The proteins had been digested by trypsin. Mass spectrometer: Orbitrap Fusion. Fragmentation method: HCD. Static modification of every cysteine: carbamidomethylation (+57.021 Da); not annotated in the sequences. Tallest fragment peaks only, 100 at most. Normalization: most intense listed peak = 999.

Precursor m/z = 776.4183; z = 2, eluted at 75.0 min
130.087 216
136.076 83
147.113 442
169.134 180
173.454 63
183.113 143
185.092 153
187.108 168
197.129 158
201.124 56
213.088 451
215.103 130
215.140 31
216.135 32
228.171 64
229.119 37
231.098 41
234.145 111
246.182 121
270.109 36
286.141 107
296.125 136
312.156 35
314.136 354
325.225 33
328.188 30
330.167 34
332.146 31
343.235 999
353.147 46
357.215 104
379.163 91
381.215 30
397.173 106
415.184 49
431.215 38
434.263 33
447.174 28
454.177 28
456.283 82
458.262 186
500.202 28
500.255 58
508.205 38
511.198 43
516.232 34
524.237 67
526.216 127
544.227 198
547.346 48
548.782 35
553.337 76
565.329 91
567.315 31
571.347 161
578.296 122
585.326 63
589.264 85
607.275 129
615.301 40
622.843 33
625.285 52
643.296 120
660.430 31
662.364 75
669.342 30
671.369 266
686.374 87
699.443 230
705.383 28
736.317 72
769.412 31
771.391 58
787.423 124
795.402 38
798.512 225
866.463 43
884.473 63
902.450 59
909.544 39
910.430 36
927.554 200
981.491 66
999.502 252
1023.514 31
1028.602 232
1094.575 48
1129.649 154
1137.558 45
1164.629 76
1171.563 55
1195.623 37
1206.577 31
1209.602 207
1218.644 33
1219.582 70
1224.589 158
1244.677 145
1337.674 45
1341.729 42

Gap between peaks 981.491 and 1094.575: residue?
With a residue mass of 113.084, leucine or isoleucine (L/I) matches the gap of 113.084.

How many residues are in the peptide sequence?
It has 14 residues.

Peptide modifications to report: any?
Yes, this peptide has cyclisation to pyroglutamate on the N-terminus.

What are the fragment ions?
130.087 [y_1-NH3], 147.113 [y_1], 169.134 [internal VP-CO], 183.113 [a_2], 185.092 [internal PD-CO], 197.129 [internal VP], 201.124 [internal EV-CO], 213.088 [internal PD], 228.171 [y_2-H2O], 229.119 [internal EV], 231.098 [internal TE], 246.182 [y_2], 296.125 [internal PDT-H2O], 312.156 [internal VPD], 314.136 [internal PDT], 325.225 [y_3-H2O], 330.167 [internal TEV], 332.146 [internal TTE], 343.235 [y_3], 357.215 [internal EVK], 415.184 [internal PDTT], 431.215 [internal TTEV], 447.174 [internal DTTE], 456.283 [internal VKID], 458.262 [y_4], 524.237 [b_5], 544.227 [internal PDTTE], 553.337 [y_5-H2O], 565.329 [y_10++], 571.347 [y_5], 607.275 [b_6-H2O], 622.843 [y_11++], 625.285 [b_6], 643.296 [internal PDTTEV], 662.364 [y_12-H2O++], 671.369 [y_12++], 699.443 [y_6], 736.317 [b_7-H2O], 798.512 [y_7], 909.544 [y_8-H2O], 927.554 [y_8], 981.491 [b_9], 1028.602 [y_9], 1094.575 [b_10], 1129.649 [y_10], 1209.602 [b_11], 1244.677 [y_11], 1341.729 [y_12]

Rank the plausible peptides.
1) [Gln->pyro-Glu]-QVPDTTEVKIDPVK	0.99

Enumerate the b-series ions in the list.
b5, b6, b9, b10 and b11.

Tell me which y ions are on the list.
y1, y2, y3, y4, y5, y6, y7, y8, y9, y10, y11 and y12.

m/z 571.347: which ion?
The peak at m/z 571.347 is assigned to y_5, which represents the last 5 residues (IDPVK), charge 1+.

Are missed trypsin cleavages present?
Missed after K9; count 1.